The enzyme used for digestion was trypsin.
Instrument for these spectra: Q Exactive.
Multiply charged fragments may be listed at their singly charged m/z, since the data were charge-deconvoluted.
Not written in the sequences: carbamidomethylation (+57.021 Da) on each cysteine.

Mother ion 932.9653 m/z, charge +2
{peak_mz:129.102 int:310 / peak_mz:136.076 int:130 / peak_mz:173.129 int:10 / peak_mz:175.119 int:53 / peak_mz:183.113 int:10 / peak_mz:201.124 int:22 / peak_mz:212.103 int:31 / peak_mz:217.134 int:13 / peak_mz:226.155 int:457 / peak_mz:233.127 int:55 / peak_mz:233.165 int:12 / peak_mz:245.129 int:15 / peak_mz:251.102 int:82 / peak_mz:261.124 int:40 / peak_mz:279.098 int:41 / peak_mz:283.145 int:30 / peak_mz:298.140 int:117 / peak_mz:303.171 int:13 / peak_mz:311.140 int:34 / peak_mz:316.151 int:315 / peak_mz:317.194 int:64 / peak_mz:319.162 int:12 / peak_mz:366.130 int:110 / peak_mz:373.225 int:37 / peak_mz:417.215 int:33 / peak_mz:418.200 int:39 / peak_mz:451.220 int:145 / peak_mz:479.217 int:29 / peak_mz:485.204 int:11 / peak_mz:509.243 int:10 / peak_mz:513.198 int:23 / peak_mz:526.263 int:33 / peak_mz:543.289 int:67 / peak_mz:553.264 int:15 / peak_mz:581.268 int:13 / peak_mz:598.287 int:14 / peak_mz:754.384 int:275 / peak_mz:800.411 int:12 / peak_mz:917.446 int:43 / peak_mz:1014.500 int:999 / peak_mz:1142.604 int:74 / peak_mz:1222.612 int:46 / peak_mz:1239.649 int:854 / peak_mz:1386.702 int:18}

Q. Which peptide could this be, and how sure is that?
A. LSDYFPKPYPNPEAAR
Chance of being right: 0.99

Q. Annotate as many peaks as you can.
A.
136.076	Imm-Y
173.129	a2
175.119	y1
183.113	b2-H2O
201.124	b2
212.103	internal PN
217.134	internal FP-CO
226.155	internal PK
233.127	internal PY-CO
245.129	internal FP
251.102	internal DY-CO
261.124	internal PY
279.098	internal DY
283.145	internal YF-CO
298.140	b3-H2O
311.140	internal YF
316.151	b3
317.194	y3
366.130	internal SDY
373.225	internal FPK
451.220	a4
479.217	b4
513.198	internal SDYF
526.263	y5-NH3
543.289	y5
754.384	y7
917.446	y8
1014.500	y9
1142.604	y10
1222.612	y11-NH3
1239.649	y11

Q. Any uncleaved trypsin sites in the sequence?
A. None present.

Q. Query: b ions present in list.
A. b2, b3 and b4.

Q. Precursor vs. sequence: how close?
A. Theoretical m/z 932.9651; mass error +0.3 ppm.

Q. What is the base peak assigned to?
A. mz=1014.500; ion=y9; description=the last 9 residues (PYPNPEAAR), charge 1+